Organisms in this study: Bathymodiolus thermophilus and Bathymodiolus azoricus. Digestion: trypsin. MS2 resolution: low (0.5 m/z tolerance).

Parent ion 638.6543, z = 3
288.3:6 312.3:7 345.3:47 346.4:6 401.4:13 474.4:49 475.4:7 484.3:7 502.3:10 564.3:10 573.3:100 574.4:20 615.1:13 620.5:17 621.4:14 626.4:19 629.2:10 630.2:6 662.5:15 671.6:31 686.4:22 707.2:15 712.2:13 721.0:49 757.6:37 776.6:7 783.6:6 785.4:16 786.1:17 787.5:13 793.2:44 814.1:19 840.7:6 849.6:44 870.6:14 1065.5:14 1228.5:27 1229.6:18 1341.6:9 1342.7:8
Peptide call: DTLATGDIYDYIVEGLR
Confidence in the match: 0.99
Other candidates: none
Modified residues: none
Elemental formula: C85H132N20O30
Share of listed intensity explained: 87%
Neutral mass: 1912.941 Da
Order not fixed by the main ion series: D1-L3, G6-I8, Y9-D10
Interpreted peaks: y5 573.3, b13++ 721.0, y4 474.4, y3 345.3, y14++ 793.2, y7 or y15++ 849.6, y13++ 757.6, b12++ 671.6, b11 1228.5, y6 686.4, y5 isotope 574.4, b15++ 814.1, b11 isotope 1229.6, b14++ 785.4, b12-H2O++ 662.5, y12++ 707.2, b10 1065.5, b16++ 870.6, b11++ 615.1, b8 787.5, b4 401.4, b5 502.3, y9++ 564.3, b12 1341.6, b12 isotope 1342.7, b14-H2O++ 776.6, b3-H2O 312.3, y4 isotope 475.4, b5-H2O 484.3, y2 288.3, y15-H2O++ 840.7